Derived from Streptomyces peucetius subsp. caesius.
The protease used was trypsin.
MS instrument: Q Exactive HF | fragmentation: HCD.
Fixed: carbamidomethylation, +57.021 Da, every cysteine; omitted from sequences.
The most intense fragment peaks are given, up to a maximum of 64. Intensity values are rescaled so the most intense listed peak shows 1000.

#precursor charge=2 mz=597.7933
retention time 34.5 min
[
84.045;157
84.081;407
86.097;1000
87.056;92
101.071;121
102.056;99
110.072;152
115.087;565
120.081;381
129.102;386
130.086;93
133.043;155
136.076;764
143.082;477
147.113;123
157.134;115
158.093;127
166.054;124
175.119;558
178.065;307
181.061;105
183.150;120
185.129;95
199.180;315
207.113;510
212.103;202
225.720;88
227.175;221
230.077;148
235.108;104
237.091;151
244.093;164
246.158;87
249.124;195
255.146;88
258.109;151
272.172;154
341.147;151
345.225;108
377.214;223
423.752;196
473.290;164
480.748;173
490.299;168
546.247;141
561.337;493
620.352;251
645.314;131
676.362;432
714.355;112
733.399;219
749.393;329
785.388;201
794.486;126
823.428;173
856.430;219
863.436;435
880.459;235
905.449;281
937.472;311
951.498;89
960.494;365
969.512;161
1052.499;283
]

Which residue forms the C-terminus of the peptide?
Arginine, symbol R.

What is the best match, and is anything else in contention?
AADGGFDAITTR 99%

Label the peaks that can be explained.
175.119 is y_1 | 377.214 is y_3 | 490.299 is y_4 | 561.337 is y_5 | 676.362 is y_6 | 823.428 is y_7 | 880.459 is y_8 | 937.472 is y_9 | 1052.499 is y_10 | 143.082 is b_2 | 258.109 is b_3 | 158.093 is y_1-NH3 | 115.087 is a_2 | 230.077 is int. DGG | 244.093 is int. ADG | 86.097 is imm. L/I | 120.081 is imm. F
Apparently also in the isolation window: ILLAAAENQPR, charge 2, m/z 598.35; its peaks: 227.175 is b_2 | 272.172 is y_2 | 714.355 is y_6 | 785.388 is y_7 | 856.430 is y_8 | 969.512 is y_9